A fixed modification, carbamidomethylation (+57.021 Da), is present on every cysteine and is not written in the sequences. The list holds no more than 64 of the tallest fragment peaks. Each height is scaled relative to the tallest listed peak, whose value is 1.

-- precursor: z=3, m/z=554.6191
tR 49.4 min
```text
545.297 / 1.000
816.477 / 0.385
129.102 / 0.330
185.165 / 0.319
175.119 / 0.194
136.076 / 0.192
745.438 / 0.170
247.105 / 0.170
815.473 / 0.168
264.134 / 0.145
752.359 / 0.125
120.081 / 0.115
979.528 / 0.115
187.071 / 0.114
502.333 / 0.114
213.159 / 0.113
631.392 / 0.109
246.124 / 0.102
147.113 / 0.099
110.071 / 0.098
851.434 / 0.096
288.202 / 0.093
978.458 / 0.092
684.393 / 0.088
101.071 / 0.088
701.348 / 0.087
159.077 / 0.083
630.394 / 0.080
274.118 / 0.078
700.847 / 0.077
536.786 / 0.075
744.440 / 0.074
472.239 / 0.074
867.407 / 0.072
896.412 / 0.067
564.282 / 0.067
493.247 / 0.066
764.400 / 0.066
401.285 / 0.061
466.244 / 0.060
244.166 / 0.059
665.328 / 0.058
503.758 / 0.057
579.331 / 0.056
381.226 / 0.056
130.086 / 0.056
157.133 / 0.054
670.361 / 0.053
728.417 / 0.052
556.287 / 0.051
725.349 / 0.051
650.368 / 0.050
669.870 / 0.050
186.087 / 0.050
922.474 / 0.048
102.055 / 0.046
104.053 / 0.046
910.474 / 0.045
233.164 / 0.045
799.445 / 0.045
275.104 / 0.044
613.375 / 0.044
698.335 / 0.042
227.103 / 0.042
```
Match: VIDKLDPESTASMQK [high, 99%]
Formula: C70H120N18O26S
Intensity explained: 24%
Backbone bonds with an ion: 7 of 14
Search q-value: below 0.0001
Stretches of unproven order: V1-I2, D3-D6, P7-E8, S12-Q14
Peak labels: 129.102 [y(1)-H2O]; 185.165 [a(2)]; 752.359 [y(7)]; 213.159 [b(2)]; 147.113 [y(1)]; 978.458 [y(9)]; 684.393 [b(6)]; 101.071 [imm Q]; 564.282 [y(5)]; 493.247 [y(4)]; 665.328 [y(6)]; 130.086 [y(1)-NH3]; 725.349 [y(13)(2+)]; 102.055 [imm E]; 104.053 [imm M]
Probably mixed in: QYANQTLLR (2+), giving 175.119 [y(1)]; 288.202 [y(2)]; 401.285 [y(3)]; 502.333 [y(4)]; 630.394 [y(5)]; 744.440 [y(6)]; 815.473 [y(7)]

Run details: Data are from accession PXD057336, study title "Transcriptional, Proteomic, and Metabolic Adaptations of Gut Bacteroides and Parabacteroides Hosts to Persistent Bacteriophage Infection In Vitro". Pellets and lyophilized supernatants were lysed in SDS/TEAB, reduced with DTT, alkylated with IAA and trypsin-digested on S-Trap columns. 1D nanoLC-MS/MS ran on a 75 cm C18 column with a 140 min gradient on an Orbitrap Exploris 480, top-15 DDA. The protein sample was treated with trypsin for digestion. Acquired on Orbitrap Exploris 480 with HCD.